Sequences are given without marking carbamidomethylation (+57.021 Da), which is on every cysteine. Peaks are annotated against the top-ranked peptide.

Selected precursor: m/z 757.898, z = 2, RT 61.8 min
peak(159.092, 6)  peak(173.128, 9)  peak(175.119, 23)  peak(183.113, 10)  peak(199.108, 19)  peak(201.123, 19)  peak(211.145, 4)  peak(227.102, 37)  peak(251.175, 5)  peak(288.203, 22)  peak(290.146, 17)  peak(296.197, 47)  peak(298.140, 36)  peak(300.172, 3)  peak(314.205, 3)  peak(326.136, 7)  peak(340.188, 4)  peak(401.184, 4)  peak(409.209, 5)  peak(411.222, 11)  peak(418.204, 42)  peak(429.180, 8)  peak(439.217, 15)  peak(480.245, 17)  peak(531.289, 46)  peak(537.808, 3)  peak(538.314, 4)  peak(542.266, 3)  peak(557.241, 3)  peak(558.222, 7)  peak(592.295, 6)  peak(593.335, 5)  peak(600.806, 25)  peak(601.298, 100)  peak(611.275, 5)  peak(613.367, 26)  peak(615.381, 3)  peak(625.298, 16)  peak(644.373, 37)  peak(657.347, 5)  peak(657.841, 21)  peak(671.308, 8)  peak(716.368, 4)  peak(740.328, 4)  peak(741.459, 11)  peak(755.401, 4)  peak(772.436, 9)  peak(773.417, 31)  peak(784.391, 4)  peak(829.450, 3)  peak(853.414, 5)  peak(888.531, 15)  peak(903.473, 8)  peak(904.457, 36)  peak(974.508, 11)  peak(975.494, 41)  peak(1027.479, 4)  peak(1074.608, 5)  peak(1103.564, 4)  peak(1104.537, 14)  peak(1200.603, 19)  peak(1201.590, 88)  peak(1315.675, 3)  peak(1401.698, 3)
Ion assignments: y1 +R (175.119) | y2 +D (290.146) | y3 +Q (418.204) | y4 +L (531.289) | y5 +L (644.373) | y6 +Q(+0.98) (773.417) | y7 +M (904.457) | y8 +A (975.494) | y9 +E (1104.537) | y10 +P (1201.590) | y10^2 (601.298) | y11^2 +L (657.841) | y12 +S (1401.698) | b2 +IS (201.123) | b3 +L (314.205) | y6-18 (755.401) | y10-18^2 (592.295) | b2-18 (183.113) | b3-18 (296.197) | b6-18 (593.335) | b8-18 (853.414) | a2 (173.128) | internal-PE-28 (199.108) | internal-LP (211.145) | internal-PE (227.102) | internal-PEA (298.140) | internal-LPE (340.188) | internal-LPEA (411.222) | internal-PEAM (429.180) | internal-PEAMQ(+0.98) (558.222) | internal-PEAMQ(+0.98)L (671.308)
Rank 1: ISLPEAMQ(+0.98)LLQDR, confident, 99%
PTMs: deamidation on Q8; Calculated monoisotopic mass: 1513.7810 Da; Explained intensity: 73%; Bonds covered: 12 of 12; Precursor neutral mass: 1513.781 Da; Order not shown by the fragments: none

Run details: The sample was sourced from Homo sapiens. Proteolysis was carried out with trypsin. Fragmentation mode: HCD.